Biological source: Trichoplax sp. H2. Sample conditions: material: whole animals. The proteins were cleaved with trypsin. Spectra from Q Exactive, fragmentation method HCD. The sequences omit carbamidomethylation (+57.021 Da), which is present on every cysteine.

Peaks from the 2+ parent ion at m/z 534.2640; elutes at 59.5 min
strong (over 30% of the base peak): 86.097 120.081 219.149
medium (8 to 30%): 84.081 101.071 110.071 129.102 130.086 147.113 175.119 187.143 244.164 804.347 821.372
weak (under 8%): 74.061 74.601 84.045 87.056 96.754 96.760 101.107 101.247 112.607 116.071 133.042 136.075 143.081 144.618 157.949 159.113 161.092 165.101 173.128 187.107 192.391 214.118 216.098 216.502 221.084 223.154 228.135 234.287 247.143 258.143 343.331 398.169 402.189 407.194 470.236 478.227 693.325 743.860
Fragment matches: {"y1": 147.11, "y3": 407.19, "y4": 478.23, "y6": 693.33, "y7": 821.37, "b2": 247.14, "y1-H2O": 129.10, "y1-NH3": 130.09, "y2-H2O": 258.14, "y7-NH3": 804.35, "y7-H2O++": 402.19, "a2": 219.15, "internal NT": 216.10, "internal VQ": 228.14, "imm T": 74.06, "imm E-H2O": 84.05, "imm K-NH3": 84.08, "imm N": 87.06, "imm Q": 101.07, "imm K": 101.11, "imm F": 120.08}
Ranking:
- FVQNTAMEK (99%)
Mods: none
Mass error: +1.6 ppm
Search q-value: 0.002
Protein: N-acyl-aliphatic-L-amino acid amidohydrolase (TRIADDRAFT_50344, B3RWV3)
Precursor neutral mass: 1066.513 Da